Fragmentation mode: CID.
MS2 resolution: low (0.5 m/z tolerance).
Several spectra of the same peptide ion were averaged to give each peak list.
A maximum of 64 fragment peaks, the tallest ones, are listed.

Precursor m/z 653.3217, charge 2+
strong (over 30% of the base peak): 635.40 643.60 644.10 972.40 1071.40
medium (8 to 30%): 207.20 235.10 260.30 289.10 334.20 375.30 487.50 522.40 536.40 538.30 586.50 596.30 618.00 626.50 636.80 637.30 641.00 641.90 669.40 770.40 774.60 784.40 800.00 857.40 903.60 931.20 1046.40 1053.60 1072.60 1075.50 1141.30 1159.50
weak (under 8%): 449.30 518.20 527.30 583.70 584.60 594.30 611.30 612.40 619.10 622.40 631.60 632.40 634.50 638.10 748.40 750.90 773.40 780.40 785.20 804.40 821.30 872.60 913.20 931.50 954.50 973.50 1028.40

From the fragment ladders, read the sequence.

Precursor record: m/z 653.3217 | charge 2+ | neutral mass 1304.629 Da.

For the y series, read from the C-terminus and start from water plus a proton (19.018):
y2 260.30: +241.28 = a gap that could be K/Q + L/I
y3 375.30: +115.00 = D
y4 522.40: +147.10 = F
y5 669.40: +147.00 = F
y6 770.40: +101.00 = T
y7 857.40: +87.00 = S
y8 972.40: +115.00 = D
y9 1071.40: +99.00 = V
From the last y ion to the intact peptide (MH+): 234.24 = an unassigned stretch

b series (read from the N-terminus; start 1.007, a proton):
b 235.10: +234.09 = an unassigned stretch
b 334.20: +99.10 = V
b 449.30: +115.10 = D
b 637.30: +188.00 = a gap that could be G + M, or S + T
b 784.40: +147.10 = F
b 931.50: +147.10 = F
b 1046.40: +114.90 = D
b 1159.50: +113.10 = L/I
(MH+ - H2O) less the final b ion: 128.13 = K/Q

That gives {234.09}VDSTFFDL(K/Q); these steps do not settle the rest. L is written for L/I.

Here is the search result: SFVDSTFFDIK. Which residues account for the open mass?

- SF: calculated 234.100, observed 234.09
Peptide mass: 1304.629 Da (calculated).

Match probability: 0.99
Peak identities:
m/z 260.30: y2
m/z 375.30: y3
m/z 522.40: y4
m/z 669.40: y5
m/z 770.40: y6
m/z 857.40: y7
m/z 972.40: y8
m/z 1071.40: y9
m/z 235.10: b2
m/z 334.20: b3
m/z 449.30: b4
m/z 637.30: b6
m/z 784.40: b7
m/z 931.50: b8
m/z 1046.40: b9
m/z 1159.50: b10
m/z 954.50: y8-H2O
m/z 1053.60: y9-H2O
m/z 518.20: b5-H2O
m/z 1028.40: b9-H2O
m/z 207.20: a2
m/z 536.40: y9 2+ or b5
m/z 644.10: p-H2O 2+
m/z 973.50: y8 M+1
m/z 1072.60: y9 M+1